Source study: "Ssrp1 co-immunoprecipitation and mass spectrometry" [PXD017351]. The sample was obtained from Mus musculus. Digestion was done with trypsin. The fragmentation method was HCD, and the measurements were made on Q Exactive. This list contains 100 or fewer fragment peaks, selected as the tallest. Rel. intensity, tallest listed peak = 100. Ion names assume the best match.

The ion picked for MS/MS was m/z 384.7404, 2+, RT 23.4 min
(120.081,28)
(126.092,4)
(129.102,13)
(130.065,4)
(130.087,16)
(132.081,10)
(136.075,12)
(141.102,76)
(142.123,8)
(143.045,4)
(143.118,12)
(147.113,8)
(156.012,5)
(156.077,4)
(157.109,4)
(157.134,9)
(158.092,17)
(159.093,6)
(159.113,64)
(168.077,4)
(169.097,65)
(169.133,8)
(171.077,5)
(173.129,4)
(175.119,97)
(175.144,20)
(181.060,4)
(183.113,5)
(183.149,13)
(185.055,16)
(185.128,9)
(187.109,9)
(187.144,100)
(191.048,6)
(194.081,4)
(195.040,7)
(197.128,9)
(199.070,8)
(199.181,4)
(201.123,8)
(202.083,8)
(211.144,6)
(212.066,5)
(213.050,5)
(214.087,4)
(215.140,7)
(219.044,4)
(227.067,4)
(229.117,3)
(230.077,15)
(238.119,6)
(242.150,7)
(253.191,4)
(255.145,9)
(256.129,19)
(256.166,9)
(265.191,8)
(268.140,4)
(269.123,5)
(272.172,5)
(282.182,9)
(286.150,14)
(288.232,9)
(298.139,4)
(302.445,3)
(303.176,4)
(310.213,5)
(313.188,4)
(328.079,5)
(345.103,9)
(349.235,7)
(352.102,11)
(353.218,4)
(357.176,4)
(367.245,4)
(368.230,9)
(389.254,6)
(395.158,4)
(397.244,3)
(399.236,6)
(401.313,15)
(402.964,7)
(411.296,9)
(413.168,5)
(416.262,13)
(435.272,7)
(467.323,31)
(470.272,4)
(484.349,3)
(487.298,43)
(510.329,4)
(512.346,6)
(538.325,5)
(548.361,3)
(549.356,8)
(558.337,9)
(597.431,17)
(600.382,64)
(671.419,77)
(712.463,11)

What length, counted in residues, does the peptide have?
Its length is 7 residues.

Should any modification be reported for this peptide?
None.

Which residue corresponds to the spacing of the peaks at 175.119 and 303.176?
The distance between the peaks is 128.057, which fits the residue mass of glutamine (Q), 128.059.

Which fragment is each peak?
{"175.119": "y1 +R", "303.176": "y2 +Q", "416.262": "y3 +L", "487.298": "y4 +A", "600.382": "y5 +L", "169.097": "b2 +AP", "282.182": "b3 +L", "353.218": "b4 +A", "157.109": "y1-H2O", "158.092": "y1-NH3", "286.150": "y2-NH3", "399.236": "y3-NH3", "470.272": "y4-NH3", "141.102": "a2", "313.188": "ALQ internal"}

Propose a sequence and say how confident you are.
APLALQR
Confidence in the match: 90%
Other possibilities: PALALQR (confidence 5%)
Two adjacent residues could be the other way round.

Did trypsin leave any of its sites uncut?
There are none.